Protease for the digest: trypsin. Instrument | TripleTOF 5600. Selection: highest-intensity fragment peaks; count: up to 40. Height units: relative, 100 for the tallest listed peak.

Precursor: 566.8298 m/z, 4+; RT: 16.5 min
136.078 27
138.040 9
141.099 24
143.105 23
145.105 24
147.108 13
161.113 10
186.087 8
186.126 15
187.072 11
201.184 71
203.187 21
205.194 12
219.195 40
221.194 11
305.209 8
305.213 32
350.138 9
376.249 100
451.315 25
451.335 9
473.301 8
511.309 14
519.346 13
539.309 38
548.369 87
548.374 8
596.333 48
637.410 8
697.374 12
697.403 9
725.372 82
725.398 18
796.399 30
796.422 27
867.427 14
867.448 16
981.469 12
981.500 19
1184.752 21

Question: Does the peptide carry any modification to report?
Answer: Yes, the peptide bears an iTRAQ 8-plex tag on the N-terminus, an iTRAQ 8-plex tag on K11 and an iTRAQ 8-plex tag on K13.

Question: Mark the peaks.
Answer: y_1 +K(itraq8) (451.315), y_2 +P (548.369), y_4²⁺ +GK(itraq8) (519.346), y_5 +F (1184.752), b_1 +(itraq8)-A (376.249), b_2 +Y (539.309), b_3 +G (596.333), b_4 +E (725.372), b_5 +A (796.422), b_6 +A (867.448), b_7 +N (981.500), a_2 (511.309), int(AN) (186.087), int(GE) (187.072), Imm-Y (136.078), intact tag (305.213)

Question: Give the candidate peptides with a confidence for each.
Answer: (itraq8)-AYGEAANVFGK(itraq8)PK(itraq8)
Confidence in the match: 0.99

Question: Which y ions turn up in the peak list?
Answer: y1, y2, y4 and y5.

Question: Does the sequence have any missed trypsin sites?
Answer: Zero missed sites.

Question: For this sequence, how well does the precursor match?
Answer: A theoretical m/z of 566.8346 puts the error at -8.5 ppm.